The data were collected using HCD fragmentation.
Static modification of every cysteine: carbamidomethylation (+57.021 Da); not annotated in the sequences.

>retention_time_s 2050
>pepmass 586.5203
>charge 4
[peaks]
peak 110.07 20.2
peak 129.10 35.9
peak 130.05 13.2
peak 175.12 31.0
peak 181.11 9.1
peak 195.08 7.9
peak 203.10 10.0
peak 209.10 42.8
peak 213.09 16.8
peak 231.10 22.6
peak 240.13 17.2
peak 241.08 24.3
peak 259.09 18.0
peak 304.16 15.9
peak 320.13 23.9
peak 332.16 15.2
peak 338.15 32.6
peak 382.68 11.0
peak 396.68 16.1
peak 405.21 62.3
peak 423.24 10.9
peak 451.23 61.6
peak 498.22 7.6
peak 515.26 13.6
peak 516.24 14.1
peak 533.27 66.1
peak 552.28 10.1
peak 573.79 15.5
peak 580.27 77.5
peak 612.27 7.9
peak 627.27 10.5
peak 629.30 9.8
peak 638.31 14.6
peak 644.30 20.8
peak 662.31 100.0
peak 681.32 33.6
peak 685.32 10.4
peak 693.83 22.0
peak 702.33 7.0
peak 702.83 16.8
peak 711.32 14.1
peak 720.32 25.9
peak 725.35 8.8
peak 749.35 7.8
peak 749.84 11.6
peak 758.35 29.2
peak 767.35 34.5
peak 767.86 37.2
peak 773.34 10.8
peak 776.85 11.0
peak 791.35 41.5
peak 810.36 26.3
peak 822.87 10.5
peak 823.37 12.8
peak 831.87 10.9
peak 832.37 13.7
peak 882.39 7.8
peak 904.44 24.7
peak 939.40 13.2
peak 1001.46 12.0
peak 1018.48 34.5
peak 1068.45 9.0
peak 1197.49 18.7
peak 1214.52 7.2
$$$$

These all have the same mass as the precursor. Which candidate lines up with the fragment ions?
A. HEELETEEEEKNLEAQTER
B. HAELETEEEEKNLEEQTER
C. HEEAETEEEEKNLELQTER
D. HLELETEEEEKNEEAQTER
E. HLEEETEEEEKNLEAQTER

B, which is HAELETEEEEKNLEEQTER. The counts of b and y ions that match are 4 for A, 25 for B, 4 for C, 4 for D and 4 for E.

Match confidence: firm, 99%
Peak identities:
immonium H	110.07
y1	175.12
a2	181.11
internal-ET-CO	203.10
b2	209.10
internal-ET-H2O	213.09
internal-ET	231.10
internal-EE-H2O	241.08
internal-EE	259.09
y2	304.16
b3-H2O	320.13
b6-H2O++	332.16
b3	338.15
b7-H2O++	396.68
y3	405.21
a4	423.24
b4	451.23
y4-H2O	515.26
y4-NH3	516.24
y4	533.27
a5	552.28
y9++	573.79
b5	580.27
y10-H2O++	629.30
y10++	638.31
y5-H2O	644.30
y5	662.31
b6	681.32
y11-H2O++	693.83
y11++	702.83
b12-H2O++	711.32
b12++	720.32
y12-H2O++	758.35
y12++	767.35
b13-H2O++	767.86
y6-H2O	773.34
b13++	776.85
y6	791.35
b7	810.36
y13-H2O++	822.87
y13-H2O++ isotope	823.37
y13++	831.87
b14-H2O++	832.37
y14++	882.39
y7	904.44
b8	939.40
y8-NH3	1001.46
y8	1018.48
b9	1068.45
b10	1197.49